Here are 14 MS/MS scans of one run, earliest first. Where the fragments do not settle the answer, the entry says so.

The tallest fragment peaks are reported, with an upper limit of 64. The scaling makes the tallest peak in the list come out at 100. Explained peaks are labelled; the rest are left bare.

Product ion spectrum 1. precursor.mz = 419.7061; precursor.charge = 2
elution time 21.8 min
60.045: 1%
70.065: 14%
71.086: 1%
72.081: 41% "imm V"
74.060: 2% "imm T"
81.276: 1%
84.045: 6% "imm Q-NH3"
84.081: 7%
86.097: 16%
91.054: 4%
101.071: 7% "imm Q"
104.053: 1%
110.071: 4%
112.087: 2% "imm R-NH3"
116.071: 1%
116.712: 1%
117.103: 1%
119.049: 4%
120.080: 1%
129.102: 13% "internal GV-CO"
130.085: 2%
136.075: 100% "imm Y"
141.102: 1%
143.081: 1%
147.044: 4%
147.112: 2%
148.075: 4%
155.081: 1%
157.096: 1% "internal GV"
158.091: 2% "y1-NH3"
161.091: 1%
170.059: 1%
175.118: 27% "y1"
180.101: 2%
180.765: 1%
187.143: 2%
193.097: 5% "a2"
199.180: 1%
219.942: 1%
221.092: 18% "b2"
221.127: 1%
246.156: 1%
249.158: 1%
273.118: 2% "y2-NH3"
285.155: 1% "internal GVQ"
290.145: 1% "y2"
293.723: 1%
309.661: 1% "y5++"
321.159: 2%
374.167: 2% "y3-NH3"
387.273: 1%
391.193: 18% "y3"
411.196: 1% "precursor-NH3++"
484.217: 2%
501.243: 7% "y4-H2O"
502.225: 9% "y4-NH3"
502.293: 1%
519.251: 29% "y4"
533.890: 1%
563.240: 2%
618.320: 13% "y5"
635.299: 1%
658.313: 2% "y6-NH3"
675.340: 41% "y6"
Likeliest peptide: YGVQTDR (99%)
Modified residues: none
Monoisotopic mass: 837.3981 Da
Taxon: Mytilus edulis

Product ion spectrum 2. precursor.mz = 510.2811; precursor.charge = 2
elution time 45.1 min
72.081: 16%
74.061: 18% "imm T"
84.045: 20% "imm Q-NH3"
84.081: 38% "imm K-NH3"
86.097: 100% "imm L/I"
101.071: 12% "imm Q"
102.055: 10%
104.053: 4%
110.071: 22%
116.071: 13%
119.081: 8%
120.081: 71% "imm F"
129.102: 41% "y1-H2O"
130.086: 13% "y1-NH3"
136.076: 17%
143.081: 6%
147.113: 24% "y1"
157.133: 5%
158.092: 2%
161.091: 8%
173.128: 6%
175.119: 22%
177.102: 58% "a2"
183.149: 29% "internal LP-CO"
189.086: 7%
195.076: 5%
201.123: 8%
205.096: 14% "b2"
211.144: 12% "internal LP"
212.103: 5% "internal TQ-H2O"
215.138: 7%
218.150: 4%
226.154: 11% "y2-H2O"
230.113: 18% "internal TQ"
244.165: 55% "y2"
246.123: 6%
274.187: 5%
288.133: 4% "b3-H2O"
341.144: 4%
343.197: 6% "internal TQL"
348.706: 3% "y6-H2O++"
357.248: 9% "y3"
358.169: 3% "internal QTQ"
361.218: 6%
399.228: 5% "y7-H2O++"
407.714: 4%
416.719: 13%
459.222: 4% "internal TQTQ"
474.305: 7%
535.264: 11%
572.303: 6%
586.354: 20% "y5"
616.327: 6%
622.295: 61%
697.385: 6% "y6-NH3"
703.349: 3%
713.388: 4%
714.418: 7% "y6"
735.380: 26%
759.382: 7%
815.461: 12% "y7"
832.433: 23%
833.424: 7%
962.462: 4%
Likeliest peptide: GFTQTQLPK (99%)
Modified residues: none
Monoisotopic mass: 1018.5447 Da

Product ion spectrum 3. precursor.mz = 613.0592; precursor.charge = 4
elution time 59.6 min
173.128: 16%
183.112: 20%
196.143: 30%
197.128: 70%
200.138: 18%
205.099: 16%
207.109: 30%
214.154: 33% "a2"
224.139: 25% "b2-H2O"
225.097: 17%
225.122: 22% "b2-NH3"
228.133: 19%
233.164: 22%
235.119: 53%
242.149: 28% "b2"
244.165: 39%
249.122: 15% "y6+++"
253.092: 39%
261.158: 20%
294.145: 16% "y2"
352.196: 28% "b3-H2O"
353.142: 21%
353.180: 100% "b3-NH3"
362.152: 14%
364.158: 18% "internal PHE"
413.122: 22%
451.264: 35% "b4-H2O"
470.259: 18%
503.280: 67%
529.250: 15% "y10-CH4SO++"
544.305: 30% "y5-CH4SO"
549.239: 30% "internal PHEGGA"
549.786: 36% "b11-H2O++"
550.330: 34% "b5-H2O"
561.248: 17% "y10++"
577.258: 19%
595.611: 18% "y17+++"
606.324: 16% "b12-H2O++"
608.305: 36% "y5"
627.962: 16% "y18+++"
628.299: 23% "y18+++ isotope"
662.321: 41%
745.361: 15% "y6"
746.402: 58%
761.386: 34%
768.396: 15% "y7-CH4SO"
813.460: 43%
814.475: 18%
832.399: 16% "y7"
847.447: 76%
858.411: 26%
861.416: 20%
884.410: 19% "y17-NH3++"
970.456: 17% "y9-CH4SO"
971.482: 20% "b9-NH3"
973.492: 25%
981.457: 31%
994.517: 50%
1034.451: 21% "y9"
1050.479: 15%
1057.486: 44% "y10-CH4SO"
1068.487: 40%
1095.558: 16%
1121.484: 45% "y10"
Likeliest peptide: QLQVVPHEGGALVSSDSHSNLM[Oxidation]K (90%)
Modified residues: oxidation on M22
Monoisotopic mass: 2448.2067 Da
Taxon: Mytilus edulis

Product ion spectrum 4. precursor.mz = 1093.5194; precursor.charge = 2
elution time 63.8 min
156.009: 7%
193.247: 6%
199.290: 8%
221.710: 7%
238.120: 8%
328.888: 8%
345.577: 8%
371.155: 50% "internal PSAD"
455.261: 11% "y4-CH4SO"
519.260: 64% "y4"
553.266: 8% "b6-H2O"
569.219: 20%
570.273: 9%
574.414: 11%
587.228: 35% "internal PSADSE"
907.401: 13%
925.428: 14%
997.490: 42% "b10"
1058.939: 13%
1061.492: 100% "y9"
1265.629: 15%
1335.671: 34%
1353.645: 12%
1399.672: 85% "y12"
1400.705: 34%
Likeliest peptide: SIPSADSEPLQPTTQDPM[Oxidation]QK (60%); something unlisted (40%)

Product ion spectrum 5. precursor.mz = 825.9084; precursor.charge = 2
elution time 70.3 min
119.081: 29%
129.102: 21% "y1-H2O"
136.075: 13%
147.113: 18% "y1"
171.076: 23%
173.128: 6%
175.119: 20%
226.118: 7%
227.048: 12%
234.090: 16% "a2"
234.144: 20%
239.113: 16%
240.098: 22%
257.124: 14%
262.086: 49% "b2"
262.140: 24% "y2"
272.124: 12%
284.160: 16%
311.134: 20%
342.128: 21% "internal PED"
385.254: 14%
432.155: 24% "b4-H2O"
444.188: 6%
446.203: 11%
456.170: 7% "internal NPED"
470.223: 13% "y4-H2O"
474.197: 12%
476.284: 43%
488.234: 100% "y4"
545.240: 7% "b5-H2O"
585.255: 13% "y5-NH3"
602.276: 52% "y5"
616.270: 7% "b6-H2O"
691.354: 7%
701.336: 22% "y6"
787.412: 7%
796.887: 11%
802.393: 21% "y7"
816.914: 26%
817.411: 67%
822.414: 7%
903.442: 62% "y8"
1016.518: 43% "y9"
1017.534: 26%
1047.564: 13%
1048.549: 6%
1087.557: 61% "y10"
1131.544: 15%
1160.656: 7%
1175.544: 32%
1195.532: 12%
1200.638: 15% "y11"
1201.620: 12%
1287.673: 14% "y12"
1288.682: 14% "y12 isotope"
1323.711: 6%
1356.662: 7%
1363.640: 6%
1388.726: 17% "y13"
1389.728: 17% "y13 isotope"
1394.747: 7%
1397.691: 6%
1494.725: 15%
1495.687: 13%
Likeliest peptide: TC[Carbamidomethyl]TSLAITTVNPEDK isolated at M+1 (90%)
Modified residues: carbamidomethylation on C2
Monoisotopic mass: 1648.7978 Da
Probable co-eluting peptide: RPYIQESWDTSIR (2+, m/z 825.92): y1 175.119, y4 476.284, b6 787.412, b9 1175.544, y12 1494.725

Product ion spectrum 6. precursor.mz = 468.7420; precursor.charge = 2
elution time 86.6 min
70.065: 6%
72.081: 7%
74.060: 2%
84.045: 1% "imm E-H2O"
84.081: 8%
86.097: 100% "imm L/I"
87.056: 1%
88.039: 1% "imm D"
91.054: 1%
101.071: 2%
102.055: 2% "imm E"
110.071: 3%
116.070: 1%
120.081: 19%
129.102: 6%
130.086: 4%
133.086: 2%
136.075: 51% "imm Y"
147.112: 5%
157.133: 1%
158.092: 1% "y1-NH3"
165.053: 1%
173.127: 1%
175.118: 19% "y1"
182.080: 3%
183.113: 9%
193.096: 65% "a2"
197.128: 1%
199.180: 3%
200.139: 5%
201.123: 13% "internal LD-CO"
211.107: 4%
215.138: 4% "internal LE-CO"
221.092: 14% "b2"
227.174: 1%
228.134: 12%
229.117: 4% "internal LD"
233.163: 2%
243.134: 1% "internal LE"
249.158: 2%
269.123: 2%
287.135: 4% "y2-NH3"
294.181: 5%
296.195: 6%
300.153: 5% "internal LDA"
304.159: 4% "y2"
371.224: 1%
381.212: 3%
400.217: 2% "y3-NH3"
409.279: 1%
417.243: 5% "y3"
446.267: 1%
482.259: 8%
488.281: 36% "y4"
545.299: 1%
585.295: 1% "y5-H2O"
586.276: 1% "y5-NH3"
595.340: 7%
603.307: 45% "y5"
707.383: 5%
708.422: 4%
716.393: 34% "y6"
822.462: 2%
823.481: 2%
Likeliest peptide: GYLDALER (99%)
Modified residues: none
Monoisotopic mass: 935.4712 Da

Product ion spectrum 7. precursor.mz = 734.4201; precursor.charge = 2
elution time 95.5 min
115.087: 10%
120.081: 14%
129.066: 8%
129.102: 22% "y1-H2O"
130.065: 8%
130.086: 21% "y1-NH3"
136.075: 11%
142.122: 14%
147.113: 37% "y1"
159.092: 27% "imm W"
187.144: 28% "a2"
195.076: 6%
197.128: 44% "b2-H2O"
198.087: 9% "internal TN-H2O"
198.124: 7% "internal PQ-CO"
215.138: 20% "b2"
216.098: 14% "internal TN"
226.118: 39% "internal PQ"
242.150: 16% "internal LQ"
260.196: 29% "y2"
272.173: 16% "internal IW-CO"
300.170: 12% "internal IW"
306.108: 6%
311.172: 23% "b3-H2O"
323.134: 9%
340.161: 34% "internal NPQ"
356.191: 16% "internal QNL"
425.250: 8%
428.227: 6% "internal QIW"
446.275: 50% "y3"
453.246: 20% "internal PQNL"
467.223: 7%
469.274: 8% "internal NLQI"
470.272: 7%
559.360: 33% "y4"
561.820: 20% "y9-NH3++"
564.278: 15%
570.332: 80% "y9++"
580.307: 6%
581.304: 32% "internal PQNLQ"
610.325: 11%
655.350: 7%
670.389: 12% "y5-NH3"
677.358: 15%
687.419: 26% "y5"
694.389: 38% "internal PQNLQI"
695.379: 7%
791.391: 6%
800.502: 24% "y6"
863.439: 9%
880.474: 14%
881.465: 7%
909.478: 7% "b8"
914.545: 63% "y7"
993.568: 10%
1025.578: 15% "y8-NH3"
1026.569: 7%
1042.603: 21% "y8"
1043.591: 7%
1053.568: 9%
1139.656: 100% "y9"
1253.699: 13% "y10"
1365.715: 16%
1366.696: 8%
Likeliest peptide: ITNPQNLQIWLK (99%)
Modified residues: none
Monoisotopic mass: 1466.8245 Da
Taxon: Mytilus edulis

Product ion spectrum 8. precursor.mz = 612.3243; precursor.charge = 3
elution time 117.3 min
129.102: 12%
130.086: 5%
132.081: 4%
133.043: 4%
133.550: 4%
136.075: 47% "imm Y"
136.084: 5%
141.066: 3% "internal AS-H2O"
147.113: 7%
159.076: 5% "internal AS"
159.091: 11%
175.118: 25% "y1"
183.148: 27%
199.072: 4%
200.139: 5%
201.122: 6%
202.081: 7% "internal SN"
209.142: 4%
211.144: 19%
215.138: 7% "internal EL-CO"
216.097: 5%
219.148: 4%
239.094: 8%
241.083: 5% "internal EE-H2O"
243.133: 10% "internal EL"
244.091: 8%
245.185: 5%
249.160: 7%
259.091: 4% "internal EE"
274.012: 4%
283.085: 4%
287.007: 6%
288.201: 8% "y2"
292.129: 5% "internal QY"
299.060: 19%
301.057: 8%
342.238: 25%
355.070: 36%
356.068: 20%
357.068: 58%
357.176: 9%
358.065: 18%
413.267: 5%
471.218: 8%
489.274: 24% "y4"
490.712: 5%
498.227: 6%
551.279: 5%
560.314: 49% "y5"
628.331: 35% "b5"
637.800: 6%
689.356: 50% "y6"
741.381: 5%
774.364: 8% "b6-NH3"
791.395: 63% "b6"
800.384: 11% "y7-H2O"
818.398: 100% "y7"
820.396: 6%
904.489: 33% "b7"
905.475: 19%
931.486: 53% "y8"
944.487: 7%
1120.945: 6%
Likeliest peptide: KEELQYIIEEASNLR (99%)
Modified residues: none
Monoisotopic mass: 1833.9472 Da
Taxon: Mytilus edulis

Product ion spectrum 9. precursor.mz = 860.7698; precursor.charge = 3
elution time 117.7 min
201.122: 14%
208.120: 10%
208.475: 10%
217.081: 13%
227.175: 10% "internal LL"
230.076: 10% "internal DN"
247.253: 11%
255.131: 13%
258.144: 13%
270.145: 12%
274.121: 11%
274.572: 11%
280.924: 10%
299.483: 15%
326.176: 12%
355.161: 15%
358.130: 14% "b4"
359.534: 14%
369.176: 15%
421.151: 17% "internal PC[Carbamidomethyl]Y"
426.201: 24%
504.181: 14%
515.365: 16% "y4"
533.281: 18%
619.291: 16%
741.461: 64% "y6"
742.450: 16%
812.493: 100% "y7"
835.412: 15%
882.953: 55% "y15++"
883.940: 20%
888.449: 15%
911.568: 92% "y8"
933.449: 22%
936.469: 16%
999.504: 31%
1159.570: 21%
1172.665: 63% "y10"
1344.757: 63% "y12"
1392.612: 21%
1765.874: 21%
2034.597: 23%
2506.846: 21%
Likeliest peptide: ADNGLLMTPC[Carbamidomethyl]YTANFVAPEVLKR (90%)
Modified residues: carbamidomethylation on C10
Monoisotopic mass: 2579.2876 Da
Taxon: Mytilus edulis

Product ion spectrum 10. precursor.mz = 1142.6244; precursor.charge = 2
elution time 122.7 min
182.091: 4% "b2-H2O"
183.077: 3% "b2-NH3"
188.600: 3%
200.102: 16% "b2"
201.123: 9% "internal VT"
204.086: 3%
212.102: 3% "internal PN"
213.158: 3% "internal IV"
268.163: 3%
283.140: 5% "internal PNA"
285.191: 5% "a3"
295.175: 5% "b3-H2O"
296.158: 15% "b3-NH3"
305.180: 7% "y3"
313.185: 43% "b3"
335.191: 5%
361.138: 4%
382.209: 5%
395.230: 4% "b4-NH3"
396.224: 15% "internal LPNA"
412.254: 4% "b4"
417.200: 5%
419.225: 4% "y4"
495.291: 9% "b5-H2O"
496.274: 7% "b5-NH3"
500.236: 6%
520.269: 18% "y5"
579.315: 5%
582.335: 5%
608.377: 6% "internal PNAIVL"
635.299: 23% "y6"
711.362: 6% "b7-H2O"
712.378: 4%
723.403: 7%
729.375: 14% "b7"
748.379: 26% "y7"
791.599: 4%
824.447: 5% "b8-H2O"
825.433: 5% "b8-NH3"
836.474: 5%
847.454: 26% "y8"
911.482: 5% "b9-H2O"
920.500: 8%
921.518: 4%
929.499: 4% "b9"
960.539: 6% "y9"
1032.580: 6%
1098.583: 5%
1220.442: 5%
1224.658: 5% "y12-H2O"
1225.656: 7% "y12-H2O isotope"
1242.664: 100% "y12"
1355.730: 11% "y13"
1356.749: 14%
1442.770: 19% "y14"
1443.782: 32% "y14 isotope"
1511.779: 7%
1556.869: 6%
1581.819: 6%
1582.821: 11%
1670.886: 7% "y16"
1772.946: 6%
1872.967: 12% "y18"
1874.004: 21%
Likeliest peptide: QAIVTTDLSLPNAIVLDTNTGK (99%)
Modified residues: none
Monoisotopic mass: 2283.2322 Da
Taxon: Mytilus edulis

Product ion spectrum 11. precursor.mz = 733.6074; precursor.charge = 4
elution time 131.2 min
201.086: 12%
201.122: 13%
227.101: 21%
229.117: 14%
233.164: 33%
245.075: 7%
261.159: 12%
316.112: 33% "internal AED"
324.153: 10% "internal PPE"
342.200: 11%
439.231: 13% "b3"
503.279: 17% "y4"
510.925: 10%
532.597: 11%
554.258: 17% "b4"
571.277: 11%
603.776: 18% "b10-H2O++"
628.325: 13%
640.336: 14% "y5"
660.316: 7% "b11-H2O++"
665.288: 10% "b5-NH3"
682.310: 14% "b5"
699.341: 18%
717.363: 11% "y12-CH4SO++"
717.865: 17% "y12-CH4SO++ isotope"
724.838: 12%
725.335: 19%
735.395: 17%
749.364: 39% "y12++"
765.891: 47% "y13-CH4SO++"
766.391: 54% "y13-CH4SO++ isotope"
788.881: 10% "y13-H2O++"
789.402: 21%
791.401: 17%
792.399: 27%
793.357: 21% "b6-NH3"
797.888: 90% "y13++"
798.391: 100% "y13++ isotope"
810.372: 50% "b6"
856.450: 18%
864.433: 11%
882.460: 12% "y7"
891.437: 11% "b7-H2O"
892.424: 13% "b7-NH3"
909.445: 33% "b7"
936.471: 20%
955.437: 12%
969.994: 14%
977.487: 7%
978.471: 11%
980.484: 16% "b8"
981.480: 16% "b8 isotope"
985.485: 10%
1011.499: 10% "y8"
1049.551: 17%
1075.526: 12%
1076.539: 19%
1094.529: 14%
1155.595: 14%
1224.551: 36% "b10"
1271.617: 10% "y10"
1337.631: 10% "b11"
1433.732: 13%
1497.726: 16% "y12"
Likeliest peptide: KYFDQQVAEDLPPEIM[Oxidation]EELHNLEK (99%)
Modified residues: oxidation on M16
Monoisotopic mass: 2930.4008 Da
Taxon: Mytilus edulis

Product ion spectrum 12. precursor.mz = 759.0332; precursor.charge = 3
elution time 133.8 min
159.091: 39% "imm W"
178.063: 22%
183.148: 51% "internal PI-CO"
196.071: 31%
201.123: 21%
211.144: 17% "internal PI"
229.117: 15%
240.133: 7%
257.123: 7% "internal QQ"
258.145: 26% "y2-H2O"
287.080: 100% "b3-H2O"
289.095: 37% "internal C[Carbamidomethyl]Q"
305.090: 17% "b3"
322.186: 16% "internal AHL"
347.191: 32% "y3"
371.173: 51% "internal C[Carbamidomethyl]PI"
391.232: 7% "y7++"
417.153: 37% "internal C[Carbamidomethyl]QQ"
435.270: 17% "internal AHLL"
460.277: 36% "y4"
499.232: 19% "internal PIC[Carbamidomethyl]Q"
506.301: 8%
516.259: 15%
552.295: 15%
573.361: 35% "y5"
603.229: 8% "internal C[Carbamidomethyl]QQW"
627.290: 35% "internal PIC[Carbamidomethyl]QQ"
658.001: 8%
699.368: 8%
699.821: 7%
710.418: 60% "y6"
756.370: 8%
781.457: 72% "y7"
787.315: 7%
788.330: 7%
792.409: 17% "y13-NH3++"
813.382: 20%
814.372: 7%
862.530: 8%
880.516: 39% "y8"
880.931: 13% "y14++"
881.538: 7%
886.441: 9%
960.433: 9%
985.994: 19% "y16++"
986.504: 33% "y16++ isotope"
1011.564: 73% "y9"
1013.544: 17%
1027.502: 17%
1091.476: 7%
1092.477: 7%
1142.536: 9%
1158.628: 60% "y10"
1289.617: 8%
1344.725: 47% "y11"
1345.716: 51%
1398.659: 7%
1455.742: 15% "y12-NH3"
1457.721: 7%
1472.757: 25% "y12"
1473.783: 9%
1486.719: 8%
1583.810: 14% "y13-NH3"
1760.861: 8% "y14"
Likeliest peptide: GSC[Carbamidomethyl]PIC[Carbamidomethyl]QQWFMVAHLLAEK (99%)
Modified residues: carbamidomethylation on C3 and carbamidomethylation on C6
Monoisotopic mass: 2274.0748 Da
Taxon: Mytilus edulis

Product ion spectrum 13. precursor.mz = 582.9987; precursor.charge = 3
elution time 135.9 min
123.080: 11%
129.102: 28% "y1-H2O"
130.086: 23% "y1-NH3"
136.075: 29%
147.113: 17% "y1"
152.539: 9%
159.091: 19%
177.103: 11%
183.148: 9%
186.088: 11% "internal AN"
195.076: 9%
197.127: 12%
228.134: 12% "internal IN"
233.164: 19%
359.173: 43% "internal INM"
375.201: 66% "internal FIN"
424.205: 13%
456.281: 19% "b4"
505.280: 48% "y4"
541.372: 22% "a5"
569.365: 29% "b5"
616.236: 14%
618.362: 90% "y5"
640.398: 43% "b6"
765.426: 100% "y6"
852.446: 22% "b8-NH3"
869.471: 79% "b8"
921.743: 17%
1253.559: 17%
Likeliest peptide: KLDVLANDLFINMLK (99%)
Modified residues: none
Monoisotopic mass: 1745.9750 Da
Taxon: Mytilus edulis

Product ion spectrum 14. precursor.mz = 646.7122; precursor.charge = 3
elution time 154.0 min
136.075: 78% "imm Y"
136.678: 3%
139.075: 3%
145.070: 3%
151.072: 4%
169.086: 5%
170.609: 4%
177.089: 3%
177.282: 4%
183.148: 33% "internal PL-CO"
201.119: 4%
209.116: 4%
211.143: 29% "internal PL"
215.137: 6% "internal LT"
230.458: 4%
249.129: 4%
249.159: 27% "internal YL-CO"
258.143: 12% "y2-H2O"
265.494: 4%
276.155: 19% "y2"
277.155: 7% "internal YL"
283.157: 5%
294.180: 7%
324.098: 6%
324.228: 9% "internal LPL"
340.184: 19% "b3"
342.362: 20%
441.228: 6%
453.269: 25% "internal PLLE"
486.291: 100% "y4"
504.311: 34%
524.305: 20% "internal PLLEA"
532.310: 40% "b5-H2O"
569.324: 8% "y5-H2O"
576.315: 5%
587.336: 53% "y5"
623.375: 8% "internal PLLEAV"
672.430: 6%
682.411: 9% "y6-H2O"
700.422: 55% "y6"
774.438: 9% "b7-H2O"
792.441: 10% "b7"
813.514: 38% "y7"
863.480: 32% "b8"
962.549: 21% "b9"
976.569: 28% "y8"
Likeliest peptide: EPLPLLEAVYLLTPIEK (99%)
Modified residues: none
Monoisotopic mass: 1937.1125 Da

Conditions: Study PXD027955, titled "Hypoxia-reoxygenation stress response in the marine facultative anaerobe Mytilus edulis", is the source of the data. The sample material stems from Mytilus edulis. Sample conditions: material: digestive gland mitochondria; extract: phosphoprotein enrichment; treatment: hypoxia-reoxygenation (10 min anoxia, 15 min reoxygenation). Proteins were subjected to digestion with trypsin. The instrument was Q Exactive.